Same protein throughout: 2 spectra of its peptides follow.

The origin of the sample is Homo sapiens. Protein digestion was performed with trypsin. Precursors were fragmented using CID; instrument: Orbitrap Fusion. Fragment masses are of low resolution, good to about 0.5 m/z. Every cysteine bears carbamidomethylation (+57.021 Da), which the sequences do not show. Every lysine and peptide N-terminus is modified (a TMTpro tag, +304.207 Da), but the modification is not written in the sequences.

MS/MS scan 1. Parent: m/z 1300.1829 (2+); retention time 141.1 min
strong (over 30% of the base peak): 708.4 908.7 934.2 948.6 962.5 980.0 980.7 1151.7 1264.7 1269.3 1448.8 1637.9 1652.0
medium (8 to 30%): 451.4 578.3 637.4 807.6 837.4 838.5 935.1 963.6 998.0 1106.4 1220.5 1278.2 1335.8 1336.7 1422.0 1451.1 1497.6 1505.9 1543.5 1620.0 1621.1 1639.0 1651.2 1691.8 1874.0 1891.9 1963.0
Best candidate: DSAPATDGSGTALGWTVAWK
Certainty: very high, 99%
Lower-ranked matches: none
What each peak is: 451.4 is y1+ | 637.4 is y2+ | 708.4 is y3+ | 807.6 is y4+ | 908.7 is y5+ | 1151.7 is y7+ | 1335.8 is y9+ | 1637.9 is y13+ | 578.3 is b3+ | 962.5 is b7+ | 1106.4 is b9+ | 1448.8 is b13+ | 1505.9 is b14+ | 1691.8 is b15+ | 1891.9 is b17+ | 1963.0 is b18+ | 1620.0 is y13-H2O+ | 1874.0 is b17-H2O+ | 1264.7 is b11+ or y8+ | 963.6 is b7+ iso1 | 1336.7 is y9+ iso1 | 1621.1 is y13-H2O+ iso1 | 1639.0 is y13+ iso1

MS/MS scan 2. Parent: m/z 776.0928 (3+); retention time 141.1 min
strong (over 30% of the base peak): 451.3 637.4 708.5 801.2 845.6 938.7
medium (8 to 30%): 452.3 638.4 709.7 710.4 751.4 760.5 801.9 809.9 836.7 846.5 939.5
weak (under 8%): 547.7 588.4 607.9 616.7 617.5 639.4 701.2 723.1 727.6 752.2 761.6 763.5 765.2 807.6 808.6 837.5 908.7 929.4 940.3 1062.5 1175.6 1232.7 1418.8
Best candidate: PATDGSGTALGWTVAWK
Certainty: very high, 99%
Lower-ranked matches: none
What each peak is: 451.3 is y1+ | 637.4 is y2+ | 708.5 is y3+ | 807.6 is y4+ | 908.7 is y5+ | 1062.5 is b9+ | 1175.6 is b10+ | 588.4 is b10++ | 1232.7 is b11+ | 760.5 is b13++ | 809.9 is b14++ | 845.6 is b15++ | 938.7 is b16++ | 607.9 is b11-H2O++ | 751.4 is b13-H2O++ | 801.2 is b14-H2O++ | 836.7 is b15-H2O++ | 929.4 is b16-H2O++ | 452.3 is y1+ iso1 | 638.4 is y2+ iso1 | 808.6 is y4+ iso1

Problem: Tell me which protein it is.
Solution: Streptavidin (P22629, Streptomyces avidinii).

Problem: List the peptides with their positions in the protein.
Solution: DSAPATDGSGTALGWTVAWK (85-104), PATDGSGTALGWTVAWK (88-104).

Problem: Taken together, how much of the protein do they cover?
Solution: 20 of 183 residues; coverage 11%.